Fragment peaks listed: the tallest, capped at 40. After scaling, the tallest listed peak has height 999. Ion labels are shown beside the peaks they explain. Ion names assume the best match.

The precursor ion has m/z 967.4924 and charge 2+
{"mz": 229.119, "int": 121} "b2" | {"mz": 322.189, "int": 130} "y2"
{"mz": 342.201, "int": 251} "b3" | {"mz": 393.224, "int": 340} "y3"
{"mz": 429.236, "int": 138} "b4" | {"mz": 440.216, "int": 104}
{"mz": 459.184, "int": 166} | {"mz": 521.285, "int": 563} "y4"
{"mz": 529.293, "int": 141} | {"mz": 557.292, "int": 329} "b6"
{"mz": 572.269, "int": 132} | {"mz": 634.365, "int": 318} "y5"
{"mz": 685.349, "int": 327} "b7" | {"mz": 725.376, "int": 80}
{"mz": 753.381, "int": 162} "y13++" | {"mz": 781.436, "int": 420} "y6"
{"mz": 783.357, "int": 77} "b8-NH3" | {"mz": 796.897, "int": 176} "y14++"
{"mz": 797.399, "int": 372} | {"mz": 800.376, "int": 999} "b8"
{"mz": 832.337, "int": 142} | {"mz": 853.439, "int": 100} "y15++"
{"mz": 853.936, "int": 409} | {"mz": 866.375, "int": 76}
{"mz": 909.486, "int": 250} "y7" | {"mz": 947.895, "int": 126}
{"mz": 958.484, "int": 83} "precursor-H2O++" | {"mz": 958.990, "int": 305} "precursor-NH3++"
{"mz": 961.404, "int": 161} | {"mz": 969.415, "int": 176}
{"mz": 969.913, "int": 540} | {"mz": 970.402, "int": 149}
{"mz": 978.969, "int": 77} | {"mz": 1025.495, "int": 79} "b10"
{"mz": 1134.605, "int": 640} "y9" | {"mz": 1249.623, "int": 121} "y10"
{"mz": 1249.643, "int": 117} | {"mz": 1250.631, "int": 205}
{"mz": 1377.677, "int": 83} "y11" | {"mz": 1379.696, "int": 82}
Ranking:
  VELSGAQDPQQFLQAFR | 99%
Mods: none
Elemental formula: C86H132N24O27
Calculated monoisotopic mass: 1932.9694 Da
Mass error: +0.5 ppm
Bonds covered: 12 of 16
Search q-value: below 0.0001
Precursor neutral mass: 1932.970 Da

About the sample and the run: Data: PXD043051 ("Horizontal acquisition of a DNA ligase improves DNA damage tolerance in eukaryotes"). The sample was sourced from Adineta vaga. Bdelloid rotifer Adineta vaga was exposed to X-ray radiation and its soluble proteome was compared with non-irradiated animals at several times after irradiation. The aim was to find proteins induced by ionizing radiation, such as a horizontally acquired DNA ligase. Experimental condition: material: whole animal soluble protein extract. Proteins were cut into peptides with trypsin. Instrument of acquisition: timsTOF Pro.